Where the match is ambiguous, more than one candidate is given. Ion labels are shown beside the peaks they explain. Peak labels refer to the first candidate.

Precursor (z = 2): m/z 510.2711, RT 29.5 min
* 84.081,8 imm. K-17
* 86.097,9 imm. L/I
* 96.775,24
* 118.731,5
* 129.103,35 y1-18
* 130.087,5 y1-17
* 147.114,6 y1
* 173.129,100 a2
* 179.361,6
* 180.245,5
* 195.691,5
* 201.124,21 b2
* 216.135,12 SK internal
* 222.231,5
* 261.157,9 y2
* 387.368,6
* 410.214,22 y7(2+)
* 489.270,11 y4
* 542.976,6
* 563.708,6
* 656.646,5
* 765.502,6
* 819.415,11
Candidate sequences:
1. SISKDVENK	0.98
Modified residues: none | Chemical formula: C42H74N12O17 | Theoretical neutral mass: 1018.5295 Da | Precursor mass error: -1.8 ppm | Bonds covered: 4 of 8 | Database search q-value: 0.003 | Protein match: Amidase enhancer (lytB, Q02113) | Location: 145-153 | Observed mass: 1018.528 Da | Order taken from the database: S1-I2, S3-D5, V6-E7

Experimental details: Organisms in this study: Escherichia coli and Bacillus subtilis subsp. subtilis 6051-HGW. Sample details: strain: ATCC 6051; material: cells; medium: Bacillus minimal medium with glucose; treatment: glucose-2-13C labeling; dose: 0% 13C2 glucose (natural abundance). Protein digestion was performed with trypsin. Instrument: Q Exactive Plus (fragmentation by HCD).